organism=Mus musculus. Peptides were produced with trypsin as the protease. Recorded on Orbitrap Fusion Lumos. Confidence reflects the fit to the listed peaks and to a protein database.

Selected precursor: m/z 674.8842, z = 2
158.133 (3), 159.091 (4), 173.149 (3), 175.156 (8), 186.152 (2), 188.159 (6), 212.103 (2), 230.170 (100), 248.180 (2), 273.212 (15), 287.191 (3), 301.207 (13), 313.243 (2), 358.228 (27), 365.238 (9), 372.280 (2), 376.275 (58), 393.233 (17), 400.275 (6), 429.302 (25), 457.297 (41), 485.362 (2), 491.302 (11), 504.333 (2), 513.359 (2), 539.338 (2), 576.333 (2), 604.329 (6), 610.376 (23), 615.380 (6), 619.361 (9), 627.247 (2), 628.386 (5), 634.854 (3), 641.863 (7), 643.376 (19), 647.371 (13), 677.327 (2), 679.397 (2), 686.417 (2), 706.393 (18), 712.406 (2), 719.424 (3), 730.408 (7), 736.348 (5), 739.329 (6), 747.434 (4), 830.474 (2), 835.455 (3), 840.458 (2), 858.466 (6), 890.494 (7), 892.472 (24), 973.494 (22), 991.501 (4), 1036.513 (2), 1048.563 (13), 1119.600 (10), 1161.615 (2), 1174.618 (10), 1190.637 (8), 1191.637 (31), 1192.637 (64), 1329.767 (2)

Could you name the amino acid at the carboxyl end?
Lysine, symbol K.

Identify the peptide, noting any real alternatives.
  [TMT6plex]-AGVWSQDK[TMT6plex], probability 99%

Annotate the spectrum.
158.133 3 unassigned
159.091 4 imm W
173.149 3 unassigned
175.156 8 unassigned
186.152 2 unassigned
188.159 6 unassigned
212.103 2 unassigned
230.170 100 cleaved tag
248.180 2 unassigned
273.212 15 a1
287.191 3 unassigned
301.207 13 b1
313.243 2 unassigned
358.228 27 b2
365.238 9 unassigned
372.280 2 unassigned
376.275 58 y1
393.233 17 unassigned
400.275 6 unassigned
429.302 25 a3
457.297 41 b3
485.362 2 unassigned
491.302 11 y2
504.333 2 unassigned
513.359 2 unassigned
539.338 2 unassigned
576.333 2 unassigned
604.329 6 unassigned
610.376 23 unassigned
615.380 6 a4
619.361 9 y3
627.247 2 unassigned
628.386 5 unassigned
634.854 3 unassigned
641.863 7 unassigned
643.376 19 b4
647.371 13 unassigned
677.327 2 unassigned
679.397 2 unassigned
686.417 2 unassigned
706.393 18 y4
712.406 2 unassigned
719.424 3 unassigned
730.408 7 b5
736.348 5 unassigned
739.329 6 unassigned
747.434 4 unassigned
830.474 2 a6
835.455 3 unassigned
840.458 2 b6-H2O
858.466 6 b6
890.494 7 unassigned
892.472 24 y5
973.494 22 b7
991.501 4 unassigned
1036.513 2 unassigned
1048.563 13 y7
1119.600 10 unassigned
1161.615 2 unassigned
1174.618 10 unassigned
1190.637 8 unassigned
1191.637 31 unassigned
1192.637 64 unassigned
1329.767 2 unassigned

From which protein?
YTH domain-containing family protein 1 (Ythdf1, P59326), residues 462 to 469; number of other genes with the same peptide: 2.

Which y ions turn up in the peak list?
y1, y2, y3, y4, y5 and y7.